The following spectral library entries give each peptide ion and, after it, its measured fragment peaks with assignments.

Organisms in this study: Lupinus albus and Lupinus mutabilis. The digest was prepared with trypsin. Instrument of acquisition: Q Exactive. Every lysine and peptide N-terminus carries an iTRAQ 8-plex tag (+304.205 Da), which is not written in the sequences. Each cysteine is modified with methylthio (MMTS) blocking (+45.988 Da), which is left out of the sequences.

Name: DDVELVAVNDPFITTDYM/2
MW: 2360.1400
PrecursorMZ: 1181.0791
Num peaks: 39
130.3871 7
136.0782 28 Imm-Y
141.0957 9
143.1028 12
145.1022 10
149.1185 12
163.1131 10
185.0948 9
201.1853 24
203.1849 10
213.0889 10 int(DP)
217.1370 12
219.1956 18
223.2046 9
245.1304 26 int(PF)
249.1207 8
265.6125 9
272.1747 13
300.1227 13
305.2130 12 tag ion
313.1244 16 y2
318.1331 19
358.2146 11 int(PFI)
376.2450 20
420.2387 17 b1
451.3184 27
488.2696 17
535.2697 43 b2
548.3706 40
604.3517 12
634.3364 14 b3
736.3854 24
763.3795 67 b4
855.4686 12
876.4611 76 b5
975.5291 100 b6
1046.5688 78 b7
1145.6278 31 b8
1374.6903 68 b10
Match confidence: firm, 99%